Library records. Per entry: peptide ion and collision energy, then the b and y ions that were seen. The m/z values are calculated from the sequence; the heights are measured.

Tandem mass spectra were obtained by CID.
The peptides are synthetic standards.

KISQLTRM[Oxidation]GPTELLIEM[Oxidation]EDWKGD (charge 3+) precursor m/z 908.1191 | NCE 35
319.1612	10	y(3)
329.2183	1	b(3)
375.1587	2	y(6)^2
414.2585	2	b(7)^2
457.2769	2	b(4)
487.7762	2	b(8)^2
505.2405	18	y(4)
513.1977	1	y(8)^2
516.2869	3	b(9)^2
564.8134	3	b(10)^2
570.3610	1	b(5)
615.3372	10	b(11)^2
620.2675	11	y(5)
626.2817	5	y(10)^2
671.4086	9	b(6)
679.8585	16	b(12)^2
682.8237	5	y(11)^2
736.4005	39	b(13)^2
747.3450	8	y(12)^2
749.3101	16	y(6)
792.9425	54	b(14)^2
797.8689	10	y(13)^2
827.5098	22	b(7)
846.3953	16	y(14)^2
849.4846	92	b(15)^2
874.9060	22	y(15)^2
896.3455	42	y(7)
914.0059	4	b(16)^2
948.4237	7	y(16)^2
974.5452	7	b(8)
987.5236	15	b(17)^2
1025.3881	35	y(8)
1026.4742	18	y(17)^2
1031.5667	7	b(9)
1052.0448	29	b(18)^2
1076.9980	13	y(18)^2
1109.5583	86	b(19)^2
1128.6194	3	b(10)
1133.5402	7	y(19)^2
1138.4722	37	y(9)
1197.5695	13	y(20)^2
1202.5980	100	b(20)^2
1229.6671	8	b(11)
1241.0854	27	y(21)^2
1251.5562	15	y(10)
1266.6455	8	b(21)^2
1297.6274	21	y(22)^2
1358.7097	3	b(12)
1364.6403	5	y(11)
1471.7937	2	b(13)
1493.6829	3	y(12)
1584.8778	2	b(14)
1697.9619	1	b(15)

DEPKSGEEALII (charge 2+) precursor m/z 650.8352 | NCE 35
245.1860	9	y(2)
470.2245	3	b(4)
472.2038	4	b(9)^2
528.8004	50	y(10)^2
557.2566	1	b(5)
558.3497	1	y(5)
585.2878	100	b(11)^2
593.3217	11	y(11)^2
614.2780	6	b(6)
831.4458	1	y(8)
943.4003	6	b(9)
1056.4844	41	b(10)
1169.5685	2	b(11)
1185.6361	2	y(11)

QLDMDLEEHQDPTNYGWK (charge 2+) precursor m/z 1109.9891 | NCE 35
390.2136	4	y(3)
553.2769	6	y(4)
554.7565	1	y(9)^2
603.2443	2	b(5)
667.3198	3	y(5)
687.8073	2	y(11)^2
752.3286	3	y(12)^2
768.3675	1	y(6)
808.8706	19	y(13)^2
833.8543	4	b(14)^2
845.3710	2	b(7)
865.4203	100	y(7)
866.3841	29	y(14)^2
931.9044	35	y(15)^2
943.8967	1	b(16)^2
974.4135	3	b(8)
980.4472	21	y(8)
989.4178	8	y(16)^2
1036.9364	12	b(17)^2
1045.9598	25	y(17)^2
1239.5310	4	b(10)
1245.5647	21	y(10)
1354.5580	19	b(11)
1374.6073	14	y(11)
1503.6499	5	y(12)
1616.7340	6	y(13)
1666.7013	1	b(14)
1731.7609	2	y(14)
1829.7646	3	b(15)
1862.8014	1	y(15)

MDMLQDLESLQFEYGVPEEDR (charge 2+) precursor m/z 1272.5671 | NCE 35
419.1885	3	y(3)
645.2839	100	y(5)
734.2848	2	b(6)
744.3522	6	y(6)
801.3737	27	y(7)
847.3688	2	b(7)
964.4371	27	y(8)
976.4114	6	b(8)
1027.4711	2	y(17)^2
1063.4435	3	b(9)
1093.4796	18	y(9)
1176.5275	7	b(10)
1240.5481	28	y(10)
1304.5861	5	b(11)
1368.6067	22	y(11)
1451.6545	7	b(12)
1481.6907	7	y(12)
1568.7228	17	y(13)
1580.6971	9	b(13)
1697.7654	6	y(14)
1743.7604	8	b(14)
1800.7819	3	b(15)
1810.8494	2	y(15)
1899.8503	43	b(16)
1925.8763	3	y(16)

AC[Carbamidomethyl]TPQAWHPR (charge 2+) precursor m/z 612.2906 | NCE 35
175.1190	2	y(1)
232.0750	5	b(2)
272.1717	39	y(2)
333.1227	9	b(3)
397.7065	3	y(6)^2
409.2306	41	y(3)
446.2328	73	y(7)^2
496.7567	51	y(8)^2
558.2341	34	b(5)
576.7720	9	y(9)^2
595.3099	26	y(4)
629.2712	3	b(6)
666.3470	25	y(5)
794.4056	8	y(6)
815.3505	13	b(7)
891.4584	100	y(7)
952.4094	49	b(8)
992.5061	24	y(8)
1049.4622	2	b(9)